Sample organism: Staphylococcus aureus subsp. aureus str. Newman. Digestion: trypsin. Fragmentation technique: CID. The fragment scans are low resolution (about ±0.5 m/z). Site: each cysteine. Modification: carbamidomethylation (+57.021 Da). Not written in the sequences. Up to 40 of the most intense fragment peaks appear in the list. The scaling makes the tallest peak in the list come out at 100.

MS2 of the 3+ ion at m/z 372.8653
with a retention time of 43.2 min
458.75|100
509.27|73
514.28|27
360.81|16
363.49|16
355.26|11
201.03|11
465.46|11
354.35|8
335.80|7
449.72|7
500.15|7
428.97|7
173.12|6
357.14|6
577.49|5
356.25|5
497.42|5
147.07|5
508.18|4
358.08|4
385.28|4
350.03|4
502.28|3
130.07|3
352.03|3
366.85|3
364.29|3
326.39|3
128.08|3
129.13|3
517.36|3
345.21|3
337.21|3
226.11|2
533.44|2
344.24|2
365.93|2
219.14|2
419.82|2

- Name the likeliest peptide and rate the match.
  VTFVHSNFR(+10.01)
Chance of being right: 95%

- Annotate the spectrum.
  173.12 [a_2] | 201.03 [b_2] | 458.75 [y_7++] | 509.27 [y_8++]

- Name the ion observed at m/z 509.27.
  The ion at m/z 509.27 is y_8++, corresponding to the last 8 residues (TFVHSNFR), charge 2+.

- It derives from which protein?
  Ribosomal RNA small subunit methyltransferase H (rsmH, A6QG79), residues 72 to 80.